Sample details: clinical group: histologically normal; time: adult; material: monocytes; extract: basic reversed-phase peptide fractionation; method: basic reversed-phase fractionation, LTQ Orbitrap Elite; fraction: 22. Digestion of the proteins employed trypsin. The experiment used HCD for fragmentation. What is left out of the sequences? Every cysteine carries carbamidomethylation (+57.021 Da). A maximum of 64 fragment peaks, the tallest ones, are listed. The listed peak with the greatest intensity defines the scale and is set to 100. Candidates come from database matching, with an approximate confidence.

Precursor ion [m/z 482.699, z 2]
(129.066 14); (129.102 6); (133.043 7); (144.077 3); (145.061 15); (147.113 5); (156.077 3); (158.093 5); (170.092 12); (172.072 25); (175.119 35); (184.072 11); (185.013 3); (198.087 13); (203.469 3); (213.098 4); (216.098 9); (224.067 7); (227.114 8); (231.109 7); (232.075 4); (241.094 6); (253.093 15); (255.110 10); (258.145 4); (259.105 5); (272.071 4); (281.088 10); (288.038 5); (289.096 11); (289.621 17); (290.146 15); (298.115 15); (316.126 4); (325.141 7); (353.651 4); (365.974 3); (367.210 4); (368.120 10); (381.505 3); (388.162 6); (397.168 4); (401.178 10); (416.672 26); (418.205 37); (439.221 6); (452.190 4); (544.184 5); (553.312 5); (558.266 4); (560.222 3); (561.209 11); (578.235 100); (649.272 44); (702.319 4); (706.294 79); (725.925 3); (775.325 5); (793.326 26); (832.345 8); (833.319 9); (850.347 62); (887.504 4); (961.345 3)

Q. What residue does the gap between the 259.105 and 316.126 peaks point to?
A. The residue mass of glycine (G) is 57.021, which matches the gap of 57.021.

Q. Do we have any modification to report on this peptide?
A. Yes, it has carbamylation on the N-terminus.

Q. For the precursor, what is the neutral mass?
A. The expression (m/z − 1.00728) × 2 evaluates to 963.383 Da.

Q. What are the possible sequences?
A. [Carbamyl]-AGSGACQDR
P(correct): 0.99

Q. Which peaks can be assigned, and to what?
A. 129.066 = internal-GA | 133.043 = immonium C(cam) | 144.077 = a2 | 145.061 = internal-GS | 158.093 = y1-NH3 | 172.072 = b2 | 175.119 = y1 | 198.087 = internal-SGA-H2O | 216.098 = internal-SGA | 231.109 = a3 | 232.075 = internal-AC | 241.094 = b3-H2O | 259.105 = b3 | 289.096 = internal-CQ | 289.621 = y4^2 | 290.146 = y2 | 298.115 = b4-H2O | 316.126 = b4 | 325.141 = y5^2 | 353.651 = y6^2 | 388.162 = y7-H2O^2 | 397.168 = y7^2 | 401.178 = y3-NH3 | 416.672 = y8-H2O^2 | 418.205 = y3 | 560.222 = y4-H2O | 561.209 = y4-NH3 | 578.235 = y4 | 649.272 = y5 | 706.294 = y6 | 793.326 = y7 | 832.345 = y8-H2O | 833.319 = y8-NH3 | 850.347 = y8